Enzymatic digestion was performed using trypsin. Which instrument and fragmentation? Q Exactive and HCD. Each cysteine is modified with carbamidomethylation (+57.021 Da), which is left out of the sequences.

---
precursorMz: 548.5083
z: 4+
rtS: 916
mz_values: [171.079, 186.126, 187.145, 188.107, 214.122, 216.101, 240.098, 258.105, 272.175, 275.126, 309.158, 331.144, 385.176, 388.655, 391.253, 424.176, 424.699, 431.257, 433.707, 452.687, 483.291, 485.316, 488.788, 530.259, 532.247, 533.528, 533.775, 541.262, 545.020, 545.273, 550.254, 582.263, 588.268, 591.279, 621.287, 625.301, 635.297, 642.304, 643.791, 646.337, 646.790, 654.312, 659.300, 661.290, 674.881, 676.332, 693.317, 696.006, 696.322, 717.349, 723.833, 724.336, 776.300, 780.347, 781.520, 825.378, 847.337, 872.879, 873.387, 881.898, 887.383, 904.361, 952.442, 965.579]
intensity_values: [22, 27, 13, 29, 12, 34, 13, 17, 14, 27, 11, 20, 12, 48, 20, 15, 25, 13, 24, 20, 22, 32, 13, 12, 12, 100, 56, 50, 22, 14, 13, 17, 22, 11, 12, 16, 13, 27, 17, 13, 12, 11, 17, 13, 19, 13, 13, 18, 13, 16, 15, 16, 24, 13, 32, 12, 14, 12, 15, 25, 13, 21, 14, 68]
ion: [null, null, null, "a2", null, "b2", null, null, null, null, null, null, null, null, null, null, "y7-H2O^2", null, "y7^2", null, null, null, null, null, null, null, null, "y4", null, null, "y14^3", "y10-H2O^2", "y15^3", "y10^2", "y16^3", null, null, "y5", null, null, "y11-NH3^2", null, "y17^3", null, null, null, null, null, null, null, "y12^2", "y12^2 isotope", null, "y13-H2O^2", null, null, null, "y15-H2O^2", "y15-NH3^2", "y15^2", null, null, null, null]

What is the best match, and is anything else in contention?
{"NTNVNAMHQVTDSHTPCHK": "99%"}

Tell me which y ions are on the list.
y4, y5, y7, y10, y12, y14, y15, y16 and y17.

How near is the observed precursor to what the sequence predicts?
Since the calculated m/z is 548.4996, the error works out to +15.8 ppm.

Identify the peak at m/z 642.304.
The peak at m/z 642.304 is assigned to y5, which represents the last 5 residues (TPCHK), charge 1+.

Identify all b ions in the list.
b2.